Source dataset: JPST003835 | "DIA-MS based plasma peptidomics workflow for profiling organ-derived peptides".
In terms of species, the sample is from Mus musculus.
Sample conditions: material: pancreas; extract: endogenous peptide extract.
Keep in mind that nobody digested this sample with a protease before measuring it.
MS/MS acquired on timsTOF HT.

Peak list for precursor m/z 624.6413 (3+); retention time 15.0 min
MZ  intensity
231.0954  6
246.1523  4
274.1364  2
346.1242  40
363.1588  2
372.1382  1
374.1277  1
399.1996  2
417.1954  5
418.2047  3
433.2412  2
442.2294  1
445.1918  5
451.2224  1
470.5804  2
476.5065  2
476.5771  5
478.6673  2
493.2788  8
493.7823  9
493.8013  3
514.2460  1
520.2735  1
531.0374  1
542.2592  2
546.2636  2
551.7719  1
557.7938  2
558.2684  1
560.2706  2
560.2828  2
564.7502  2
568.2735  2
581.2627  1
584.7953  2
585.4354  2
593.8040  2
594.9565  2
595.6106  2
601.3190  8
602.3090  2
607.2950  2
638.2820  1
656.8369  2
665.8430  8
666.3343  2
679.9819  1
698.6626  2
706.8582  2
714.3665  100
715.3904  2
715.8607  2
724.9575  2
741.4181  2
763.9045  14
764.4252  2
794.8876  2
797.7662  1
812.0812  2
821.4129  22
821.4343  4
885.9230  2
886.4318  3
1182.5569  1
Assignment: TEDVPETDARVVGGAEAR
Certainty: very high, 99%
Alternative assignments: none found
Chemical formula: C76H126N24O31
Calculated mass: 1870.9021 Da
Error: -0.0 ppm
Intensity explained: 74%
Bonds covered: 10 of 17
Species: Mus musculus
Precursor neutral mass: 1870.902 Da
Stretches of unproven order: T7-D8, A9-V11, G13-E16, A17-R18
Labelled peaks: 246.15 [y2+ +AR], 560.28 [y6+], 493.28 [y10++], 601.32 [y12++ +TD], 665.84 [y13++ +E], 714.37 [y14++ +P], 763.90 [y15++ +V], 821.41 [y16++ +D], 885.92 [y17++ +E], 231.10 [b2+ +TE], 346.12 [b3+ +D], 445.19 [b4+ +V], 607.30 [b11++], 542.26 [y6-H2O+], 656.84 [y13-H2O++], 417.20 [a4+], 493.78 [y10++ isotope], 886.43 [y17++ isotope]